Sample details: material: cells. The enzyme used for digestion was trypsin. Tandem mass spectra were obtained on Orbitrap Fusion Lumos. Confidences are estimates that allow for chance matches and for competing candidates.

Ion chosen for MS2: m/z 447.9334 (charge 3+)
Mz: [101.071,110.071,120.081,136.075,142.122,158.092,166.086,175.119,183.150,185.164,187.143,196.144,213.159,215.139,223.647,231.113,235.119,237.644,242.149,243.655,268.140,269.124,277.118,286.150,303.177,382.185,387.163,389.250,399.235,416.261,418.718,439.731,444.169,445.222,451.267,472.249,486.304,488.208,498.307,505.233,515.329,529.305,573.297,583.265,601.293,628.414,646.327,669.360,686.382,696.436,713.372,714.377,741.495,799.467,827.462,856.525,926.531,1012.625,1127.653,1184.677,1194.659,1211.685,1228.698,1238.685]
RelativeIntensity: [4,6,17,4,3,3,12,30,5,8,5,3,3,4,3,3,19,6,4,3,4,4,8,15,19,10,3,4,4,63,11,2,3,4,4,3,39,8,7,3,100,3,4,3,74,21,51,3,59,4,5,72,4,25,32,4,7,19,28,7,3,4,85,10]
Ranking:
1) LTDRDIIVLQR (confidence 99%)
Monoisotopic mass: 1340.7776 Da; Intensity explained: 72%; Precursor neutral mass: 1340.778 Da; Order taken from the database: none
Fragment assignments:
y1 +R 175.12
y2 +Q 303.18
y3 +L 416.26
y4 +V 515.33
y5 +I 628.41
y6 +I 741.50
y7 +D 856.53
y8 +R 1012.63
y9 +D 1127.65
y10 +T 1228.70
b2 +LT 215.14
b5 +DRD 601.29
b6 +I 714.38
b7 +I 827.46
b8 +V 926.53
y1-NH3 158.09
y2-NH3 286.15
y3-NH3 399.24
y4-NH3 498.31
a2 187.14
a5 573.30
a6 686.38
a7 799.47
internal IV-CO 185.16
internal IV 213.16
internal LQ 242.15
internal DRD 387.16
internal TDRD 488.21
Imm-Q 101.07